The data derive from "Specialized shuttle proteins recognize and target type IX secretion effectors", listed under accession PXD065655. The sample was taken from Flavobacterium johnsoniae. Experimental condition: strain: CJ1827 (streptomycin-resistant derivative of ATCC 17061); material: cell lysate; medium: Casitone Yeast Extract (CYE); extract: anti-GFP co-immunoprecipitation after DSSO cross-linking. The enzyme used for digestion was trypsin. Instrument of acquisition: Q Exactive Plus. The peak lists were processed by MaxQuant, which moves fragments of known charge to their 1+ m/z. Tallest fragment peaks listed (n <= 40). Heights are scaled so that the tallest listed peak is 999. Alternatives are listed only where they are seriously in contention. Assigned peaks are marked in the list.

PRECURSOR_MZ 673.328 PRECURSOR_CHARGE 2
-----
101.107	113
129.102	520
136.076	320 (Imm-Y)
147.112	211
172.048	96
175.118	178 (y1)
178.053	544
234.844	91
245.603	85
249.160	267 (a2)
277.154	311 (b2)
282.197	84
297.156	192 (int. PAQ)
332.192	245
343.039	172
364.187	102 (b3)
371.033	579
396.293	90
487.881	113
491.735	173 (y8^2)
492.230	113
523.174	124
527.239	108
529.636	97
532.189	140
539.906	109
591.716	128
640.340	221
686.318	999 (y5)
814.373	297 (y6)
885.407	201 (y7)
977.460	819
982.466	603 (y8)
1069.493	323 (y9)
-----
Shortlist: {"IYSPAQPNE(cam)NR": 0.70}
Measured neutral mass: 1344.641 Da